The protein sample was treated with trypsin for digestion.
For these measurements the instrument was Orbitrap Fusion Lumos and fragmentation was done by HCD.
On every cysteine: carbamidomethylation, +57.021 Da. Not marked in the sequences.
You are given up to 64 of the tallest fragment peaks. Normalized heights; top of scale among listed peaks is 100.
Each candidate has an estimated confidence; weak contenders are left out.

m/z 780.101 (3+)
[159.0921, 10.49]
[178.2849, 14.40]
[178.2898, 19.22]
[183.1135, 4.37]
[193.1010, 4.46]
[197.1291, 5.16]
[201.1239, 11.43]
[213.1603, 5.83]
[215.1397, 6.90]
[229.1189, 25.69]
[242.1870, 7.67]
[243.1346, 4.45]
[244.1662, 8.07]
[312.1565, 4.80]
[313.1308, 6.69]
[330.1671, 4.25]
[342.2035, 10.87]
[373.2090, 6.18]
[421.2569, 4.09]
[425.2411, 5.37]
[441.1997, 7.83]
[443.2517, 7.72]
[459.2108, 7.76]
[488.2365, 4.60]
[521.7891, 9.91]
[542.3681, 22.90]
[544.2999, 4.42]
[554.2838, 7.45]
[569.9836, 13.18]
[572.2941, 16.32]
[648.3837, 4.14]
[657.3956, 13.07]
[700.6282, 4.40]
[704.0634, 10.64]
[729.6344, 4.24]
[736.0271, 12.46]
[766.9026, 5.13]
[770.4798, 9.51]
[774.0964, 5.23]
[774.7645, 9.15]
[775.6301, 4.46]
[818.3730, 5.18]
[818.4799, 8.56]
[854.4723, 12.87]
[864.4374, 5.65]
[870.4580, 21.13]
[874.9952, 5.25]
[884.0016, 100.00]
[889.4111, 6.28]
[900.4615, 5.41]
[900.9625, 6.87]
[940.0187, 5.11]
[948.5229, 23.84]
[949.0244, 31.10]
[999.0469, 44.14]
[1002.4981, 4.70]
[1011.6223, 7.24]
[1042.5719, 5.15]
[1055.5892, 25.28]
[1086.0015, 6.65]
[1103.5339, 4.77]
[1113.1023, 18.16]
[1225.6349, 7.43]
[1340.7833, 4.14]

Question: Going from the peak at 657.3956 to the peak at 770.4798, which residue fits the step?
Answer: The difference is 113.0842, which corresponds to leucine or isoleucine (L/I), residue mass 113.0841.

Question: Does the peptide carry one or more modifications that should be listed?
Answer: Yep: deamidation on N16.

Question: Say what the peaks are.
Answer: y2 +PK 244.1662; y5 +GLK 542.3681; y6 +N(+0.98) 657.3956; y7 +I 770.4798; y9 +QI 1011.6223; y12 +ETV 1340.7833; y16++ 884.0016; y17++ +E 948.5229; y18++ +T 999.0469; y19++ +I 1055.5892; y19+++ 704.0634; y20++ +D 1113.1023; b2 +ID 229.1189; b3 +I 342.2035; b4 +T 443.2517; b5 +E 572.2941; y16-H2O++ 874.9952; b4-H2O 425.2411; b5-H2O 554.2838; a2 201.1239; a5 544.2999; prec-H2O+++ 774.0964; internal-IT-H2O 197.1291; internal-IT 215.1397; internal-LK 242.1870; internal-IE 243.1346; internal-DIT-H2O 312.1565; internal-DIT 330.1671; internal-DITE 459.2108; y17++ isotope 949.0244

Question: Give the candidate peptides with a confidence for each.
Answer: IDITEPSIEETVQIIN(+0.98)GLKPK
ID confidence: 99%